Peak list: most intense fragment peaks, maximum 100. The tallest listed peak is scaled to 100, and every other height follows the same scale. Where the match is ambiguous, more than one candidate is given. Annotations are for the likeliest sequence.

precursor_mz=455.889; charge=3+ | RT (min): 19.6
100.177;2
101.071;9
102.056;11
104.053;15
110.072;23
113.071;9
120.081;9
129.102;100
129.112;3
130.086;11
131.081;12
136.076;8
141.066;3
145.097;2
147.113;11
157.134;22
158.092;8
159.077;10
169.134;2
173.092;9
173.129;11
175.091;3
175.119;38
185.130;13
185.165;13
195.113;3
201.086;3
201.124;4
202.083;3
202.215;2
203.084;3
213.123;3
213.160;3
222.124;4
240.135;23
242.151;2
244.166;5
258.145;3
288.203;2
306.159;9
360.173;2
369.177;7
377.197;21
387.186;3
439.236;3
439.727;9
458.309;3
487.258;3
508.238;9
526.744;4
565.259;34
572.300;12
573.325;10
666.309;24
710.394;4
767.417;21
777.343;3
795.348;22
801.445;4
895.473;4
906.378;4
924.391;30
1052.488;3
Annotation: 175.119 y1; 306.159 y2; 377.197 y3; 508.238 y4; 565.259 y5; 666.309 y6; 795.348 y7; 924.391 y8; 1052.488 y9; 526.744 y9²⁺; 185.130 b2; 158.092 y1-NH3; 360.173 y3-NH3; 777.343 y7-H2O; 906.378 y8-H2O; 213.123 b4-NH3²⁺; 157.134 a2; 369.177 internal EKE-H2O; 387.186 internal EKE; 102.056 immonium E; 104.053 immonium M; 129.112 immonium R
Proposed peptides:
#1 LAEKEETGMAMR (99%)
Modified residues: none
Molecular formula: C55H96N16O20S2
Theoretical neutral mass: 1364.6428 Da
Matched intensity: 43%
Backbone bonds with an ion: 10 of 11
Measured neutral mass: 1364.645 Da

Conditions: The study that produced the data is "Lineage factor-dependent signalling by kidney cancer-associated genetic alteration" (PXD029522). This one is from Homo sapiens. Sample details: material: cells; health: clear cell renal cell carcinoma; treatment: anti-PAX8 pull-down. Proteolysis was carried out with trypsin. Instrument: Q Exactive, HCD.